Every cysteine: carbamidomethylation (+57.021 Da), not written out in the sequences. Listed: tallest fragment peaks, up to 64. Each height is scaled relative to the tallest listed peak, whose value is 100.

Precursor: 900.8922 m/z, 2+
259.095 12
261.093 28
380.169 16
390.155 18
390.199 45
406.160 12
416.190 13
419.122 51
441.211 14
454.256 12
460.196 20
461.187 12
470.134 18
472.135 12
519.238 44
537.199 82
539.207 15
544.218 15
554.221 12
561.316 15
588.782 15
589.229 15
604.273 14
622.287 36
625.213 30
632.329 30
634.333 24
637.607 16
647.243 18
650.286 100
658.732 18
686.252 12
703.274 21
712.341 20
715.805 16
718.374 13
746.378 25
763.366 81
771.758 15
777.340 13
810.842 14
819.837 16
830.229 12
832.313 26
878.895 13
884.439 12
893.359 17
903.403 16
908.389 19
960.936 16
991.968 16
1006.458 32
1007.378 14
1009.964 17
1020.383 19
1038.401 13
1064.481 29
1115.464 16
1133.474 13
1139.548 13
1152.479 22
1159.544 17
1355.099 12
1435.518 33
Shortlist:
#1 MEFEILNEGLCEEST | good
Modifications: only the fixed ones; Formula: C75H117N17O30S2; Precursor mass error: +5.8 ppm; Bonds covered: 6 of 14; Observed mass: 1799.770 Da; Residues whose order the peaks leave open: M1-E2, F3-E4, N7-E8, G9-L10, C11-T15
What each peak is: 261.09 b2+; 380.17 a3+; 390.16 b3-H2O+; 390.20 int. FEI; 406.16 int. EFE; 419.12 int. CEE; 537.20 b4+; 622.29 a5+; 625.21 y5+; 650.29 b5+; 763.37 b6+; 1006.46 b8+; 1020.38 y9-H2O+; 1038.40 y9+; 1133.47 y10-H2O+; 1159.54 b10-NH3+

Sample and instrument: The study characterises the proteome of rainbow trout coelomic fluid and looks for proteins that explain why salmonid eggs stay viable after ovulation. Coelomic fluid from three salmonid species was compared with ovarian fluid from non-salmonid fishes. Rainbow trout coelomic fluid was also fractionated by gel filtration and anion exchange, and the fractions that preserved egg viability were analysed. enzyme=trypsin. What were the spectra measured on? timsTOF Pro.